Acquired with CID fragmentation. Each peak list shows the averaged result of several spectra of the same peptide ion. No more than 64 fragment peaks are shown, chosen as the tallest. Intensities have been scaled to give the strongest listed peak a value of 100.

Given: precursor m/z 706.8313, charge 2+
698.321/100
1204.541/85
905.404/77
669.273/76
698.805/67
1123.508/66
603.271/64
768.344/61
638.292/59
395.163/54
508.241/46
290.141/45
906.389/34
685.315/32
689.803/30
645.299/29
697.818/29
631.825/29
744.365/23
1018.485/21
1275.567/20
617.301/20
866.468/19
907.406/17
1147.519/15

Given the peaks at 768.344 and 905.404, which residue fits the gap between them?
Observed 137.060, residue mass 137.059, matched to histidine (H).

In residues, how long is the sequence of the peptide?
12 amino acid residues.

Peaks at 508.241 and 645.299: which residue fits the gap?
The separation is 137.058, consistent with histidine (H) at residue mass 137.059.

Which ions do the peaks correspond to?
290.141 = y2, 669.273 = y5, 768.344 = y6, 905.404 = y7, 1018.485 = y8, 1147.519 = y9, 1204.541 = y10, 1275.567 = y11, 638.292 = y11++, 395.163 = b4, 508.241 = b5, 645.299 = b6, 744.365 = b7, 1123.508 = b10, 617.301 = a6, 697.818 = prec-H2O++, 698.321 = prec-NH3++

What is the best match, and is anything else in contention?
HAGEIHVTYDDR (secure)